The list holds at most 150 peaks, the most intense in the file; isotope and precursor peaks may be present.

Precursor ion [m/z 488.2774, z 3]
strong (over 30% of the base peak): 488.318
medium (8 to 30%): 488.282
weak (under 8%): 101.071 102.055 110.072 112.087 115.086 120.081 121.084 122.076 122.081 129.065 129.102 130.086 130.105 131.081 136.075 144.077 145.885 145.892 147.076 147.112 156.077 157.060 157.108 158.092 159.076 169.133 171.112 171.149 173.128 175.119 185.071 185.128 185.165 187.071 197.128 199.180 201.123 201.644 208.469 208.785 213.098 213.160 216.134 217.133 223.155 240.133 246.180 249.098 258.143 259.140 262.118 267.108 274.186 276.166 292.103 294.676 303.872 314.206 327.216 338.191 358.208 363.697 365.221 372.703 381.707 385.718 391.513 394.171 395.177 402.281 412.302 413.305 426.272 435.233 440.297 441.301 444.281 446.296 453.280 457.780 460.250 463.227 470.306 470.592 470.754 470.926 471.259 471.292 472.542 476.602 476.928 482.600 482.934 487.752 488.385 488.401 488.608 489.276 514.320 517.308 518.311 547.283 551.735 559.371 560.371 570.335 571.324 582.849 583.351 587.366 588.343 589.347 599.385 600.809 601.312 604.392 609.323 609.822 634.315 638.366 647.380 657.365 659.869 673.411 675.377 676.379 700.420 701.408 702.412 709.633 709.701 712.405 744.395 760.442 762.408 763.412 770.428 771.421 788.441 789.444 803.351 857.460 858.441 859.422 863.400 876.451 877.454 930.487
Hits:
* RIGLFNSSADRVK	99%
Elemental formula: C63H107N21O19; Precursor error: +3.5 ppm; Bond coverage: 10 of 12; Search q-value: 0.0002; From protein: Glycogen [starch] synthase, muscle (GYS1, P13807); Neutral mass: 1461.810 Da; Stretches of unproven order: R1-G3
Peaks accounted for:
  112.087 R-NH3 immonium
  120.081 F immonium
  121.084 F immonium isotope
  129.102 y1-H2O
  130.086 y1-NH3
  130.105 y1-H2O isotope
  131.081 internal SA-CO
  147.112 y1
  159.076 internal SA
  171.112 internal IG
  187.071 internal AD
  201.644 y3²⁺
  246.180 y2
  262.118 internal FN
  294.676 y5²⁺
  327.216 b3
  338.191 y6²⁺
  372.703 y7-H2O²⁺
  381.707 y7²⁺
  385.718 b7-H2O²⁺
  402.281 y3
  412.302 a4
  413.305 a4 isotope
  440.297 b4
  441.301 b4 isotope
  482.600 precursor-NH3³⁺
  482.934 precursor-NH3³⁺ isotope
  517.308 y4
  518.311 y4 isotope
  559.371 a5
  560.371 a5 isotope
  570.335 b5-NH3
  571.324 y5-NH3
  587.366 b5
  588.343 y5
  589.347 y5 isotope
  600.809 b11-NH3²⁺
  601.312 b11-NH3²⁺ isotope
  609.323 b11²⁺
  609.822 b11²⁺ isotope
  657.365 y6-H2O
  673.411 a6
  675.377 y6
  676.379 y6 isotope
  701.408 b6
  702.412 b6 isotope
  744.395 y7-H2O
  760.442 a7
  762.408 y7
  763.412 y7 isotope
  770.428 b7-H2O
  788.441 b7
  789.444 b7 isotope
  857.460 b8-H2O
  858.441 b8-NH3
  859.422 y8-NH3
  876.451 y8
  877.454 y8 isotope

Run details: Organism(s): Homo sapiens. Enzymatic digestion was performed using trypsin. The spectra come from Q Exactive, and fragmentation was by HCD.